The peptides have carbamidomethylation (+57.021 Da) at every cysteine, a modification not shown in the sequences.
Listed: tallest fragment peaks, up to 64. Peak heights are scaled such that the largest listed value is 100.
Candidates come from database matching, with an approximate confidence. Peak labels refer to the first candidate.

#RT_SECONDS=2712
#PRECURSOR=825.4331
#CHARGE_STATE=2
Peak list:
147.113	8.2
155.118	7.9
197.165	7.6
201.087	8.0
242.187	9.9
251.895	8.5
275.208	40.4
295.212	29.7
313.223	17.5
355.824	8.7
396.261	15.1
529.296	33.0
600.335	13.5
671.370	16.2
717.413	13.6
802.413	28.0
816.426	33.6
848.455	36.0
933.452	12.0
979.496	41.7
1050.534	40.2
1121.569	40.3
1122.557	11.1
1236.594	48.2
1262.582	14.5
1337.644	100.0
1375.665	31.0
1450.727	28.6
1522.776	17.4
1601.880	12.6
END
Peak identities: [(147.113, "y1"), (275.208, "y2"), (717.413, "y6"), (848.455, "y7"), (979.496, "y8"), (1050.534, "y9"), (1121.569, "y10"), (1236.594, "y11"), (1337.644, "y12"), (1450.727, "y13"), (313.223, "b3"), (529.296, "b5"), (600.335, "b6"), (671.370, "b7"), (802.413, "b8"), (933.452, "b9"), (1262.582, "b12"), (1375.665, "b13"), (295.212, "b3-H2O"), (396.261, "b4-H2O"), (816.426, "p-H2O²⁺"), (201.087, "internal AE"), (242.187, "internal LK")]
Best candidate: KAITDAAMMAEELKK
Estimated probability: 99%
Mods: none | Precursor mass error: -0.7 ppm | Cleavages seen: 11 of 14

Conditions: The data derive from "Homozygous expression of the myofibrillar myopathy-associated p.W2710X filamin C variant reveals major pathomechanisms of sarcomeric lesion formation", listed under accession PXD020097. The biological source of the sample is Mus musculus. The study examines homozygous knock-in mice carrying the myofibrillar myopathy-associated filamin C p.W2711X truncation to uncover mechanisms of sarcomeric lesion formation. Type I and type II fibers were laser-microdissected from soleus muscle of homozygous and wild-type mice and compared by label-free spectral-counting proteomics. Sample conditions: material: soleus muscle fiber sarcoplasm, laser-microdissected; extract: tryptic digest. Peptides were produced with trypsin as the protease. Source instrument: Q Exactive.